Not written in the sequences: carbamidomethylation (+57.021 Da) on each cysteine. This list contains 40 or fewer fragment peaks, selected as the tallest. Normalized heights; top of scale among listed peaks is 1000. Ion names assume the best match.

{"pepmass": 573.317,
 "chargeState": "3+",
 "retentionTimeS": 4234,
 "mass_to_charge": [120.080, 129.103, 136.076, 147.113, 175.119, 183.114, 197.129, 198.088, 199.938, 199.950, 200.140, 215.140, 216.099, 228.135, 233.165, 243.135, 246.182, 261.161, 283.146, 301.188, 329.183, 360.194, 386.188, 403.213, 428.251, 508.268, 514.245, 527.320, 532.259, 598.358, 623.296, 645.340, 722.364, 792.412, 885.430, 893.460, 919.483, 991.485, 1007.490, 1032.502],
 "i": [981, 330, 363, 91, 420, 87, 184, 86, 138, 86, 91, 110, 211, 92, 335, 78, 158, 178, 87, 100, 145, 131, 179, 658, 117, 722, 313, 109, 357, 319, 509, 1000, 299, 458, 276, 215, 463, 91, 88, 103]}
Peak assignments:
- 645.340: y5
- 120.080: F immonium
- 403.213: y3
- 792.412: y6
- 175.119: y1
- 532.259: y4
- 233.165: int FL-CO
- 598.358: b6
- 514.245: y4-H2O
- 893.460: y7
- 216.099: int NT
- 386.188: y3-NH3
- 261.161: int FL
- 329.183: int INT
- 428.251: b4
- 215.140: int LE-CO
- 527.320: b5
- 228.135: int IN
- 200.140: int IN-CO
- 198.088: int NT-H2O
- 243.135: int LE
Best candidate: DKLAVAINTFLEPMR
Confidence: 99%
Close rivals: nothing close
Calculated mass: 1716.9233 Da | Share of listed intensity explained: 60% | Bonds covered: 9 of 14 | Protein: Tryptophan--tRNA ligase (trpS, A0A0B7GX31) | Position in protein: 275-289 | Measured neutral mass: 1716.929 Da | Order taken from the database: D1-A4, I7-N8, P13-M14

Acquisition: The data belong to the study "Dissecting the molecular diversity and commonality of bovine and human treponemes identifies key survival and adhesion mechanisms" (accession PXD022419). Conditions of this sample: organism: Treponema phagedenis; material: cell pellet. Proteins were proteolysed with trypsin. The instrument was Q Exactive.